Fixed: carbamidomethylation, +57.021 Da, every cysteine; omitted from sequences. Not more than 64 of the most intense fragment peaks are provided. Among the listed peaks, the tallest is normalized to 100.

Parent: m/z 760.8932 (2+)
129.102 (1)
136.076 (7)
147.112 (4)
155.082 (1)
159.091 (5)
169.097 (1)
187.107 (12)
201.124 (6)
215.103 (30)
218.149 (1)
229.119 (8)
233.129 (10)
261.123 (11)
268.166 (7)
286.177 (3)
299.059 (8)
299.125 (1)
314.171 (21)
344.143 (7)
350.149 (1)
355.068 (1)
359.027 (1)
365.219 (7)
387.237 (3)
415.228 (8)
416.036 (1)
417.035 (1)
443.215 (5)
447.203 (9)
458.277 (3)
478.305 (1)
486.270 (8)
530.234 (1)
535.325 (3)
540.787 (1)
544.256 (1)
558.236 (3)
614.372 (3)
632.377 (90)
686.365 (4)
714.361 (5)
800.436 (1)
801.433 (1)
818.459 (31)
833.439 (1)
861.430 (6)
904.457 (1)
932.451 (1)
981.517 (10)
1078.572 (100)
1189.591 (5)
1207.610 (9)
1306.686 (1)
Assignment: VDVEPYWPGLFAK - high
Molecular formula: C75H105N15O19
Explained intensity: 89%
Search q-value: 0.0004
Termini: one end was not made by the enzyme
Order not shown by the fragments: V1-D2
Assigned peaks: y_1-H2O+ = 129.102; imm(Y) = 136.076; y_1+ = 147.112; int. PG = 155.082; imm(W) = 159.091; a_2+ = 187.107; y_2-NH3+ = 201.124; b_2+ = 215.103; y_2+ = 218.149; int. VE = 229.119; int. PY-CO = 233.129; int. PY = 261.123; int. PGL = 268.166; a_3+ = 286.177; b_3+ = 314.171; int. DVE = 344.143; int. YW = 350.149; y_3+ = 365.219; b_4+ = 443.215; int. PYW = 447.203; y_4+ = 478.305; int. PGLFA = 486.270; y_5+ = 535.325; int. PYWP = 544.256; y_6+ = 632.377; int. PYWPGL = 714.361; y_7-NH3+ = 801.433; y_7+ = 818.459; y_8+ = 981.517; y_9+ = 1078.572; y_10-H2O+ = 1189.591; y_10+ = 1207.610; y_11+ = 1306.686

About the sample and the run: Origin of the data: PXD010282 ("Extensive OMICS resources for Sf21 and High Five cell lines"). Species listed for the study: Spodoptera frugiperda and Trichoplusia ni. Conditions of this sample: strain: High Five; material: cells; extract: tryptic peptides, high pH reversed-phase prefractionated; method: MaxQuant Andromeda peak list, HCD FTMS. The digest was prepared with trypsin. Fragments with a clear isotope pattern were recalculated as singly charged ions.